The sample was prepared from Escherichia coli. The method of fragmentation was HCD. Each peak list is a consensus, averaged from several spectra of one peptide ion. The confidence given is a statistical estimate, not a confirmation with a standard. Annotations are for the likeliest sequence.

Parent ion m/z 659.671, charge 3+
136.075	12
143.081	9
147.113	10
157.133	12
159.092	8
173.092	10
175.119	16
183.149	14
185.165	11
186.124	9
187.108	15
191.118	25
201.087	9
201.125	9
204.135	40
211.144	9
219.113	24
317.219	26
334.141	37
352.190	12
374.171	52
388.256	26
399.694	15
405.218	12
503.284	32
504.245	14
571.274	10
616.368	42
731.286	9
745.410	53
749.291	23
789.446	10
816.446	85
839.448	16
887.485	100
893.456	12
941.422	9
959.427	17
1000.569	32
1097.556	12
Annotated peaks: y1 +K (147.113) | y2 +G (204.135) | y3 +L (317.219) | y4 +A (388.256) | y5 +D (503.284) | y6 +L (616.368) | y7 +E (745.410) | y8 +A (816.446) | y9 +A (887.485) | y10 +L (1000.569) | b2 +FA (219.113) | b3 +D (334.141) | b5 +VA (504.245) | y2-H2O (186.124) | y2-NH3 (187.108) | b10-H2O (959.427) | a2 (191.118) | int. AA (143.081) | int. AE-CO (173.092) | int. AE (201.087)
Peptide: FADVACAGP[Dioxidation]LLAAELDALGK
P(correct): 0.99
Formula: C87H141N21O29S
Theoretical neutral mass: 1975.9925 Da
Bonds covered: 13 of 19
Source protein: Phosphoglycerate kinase (pgk, P0A799)
Order taken from the database: F1-A2, V4-A5, C6-L10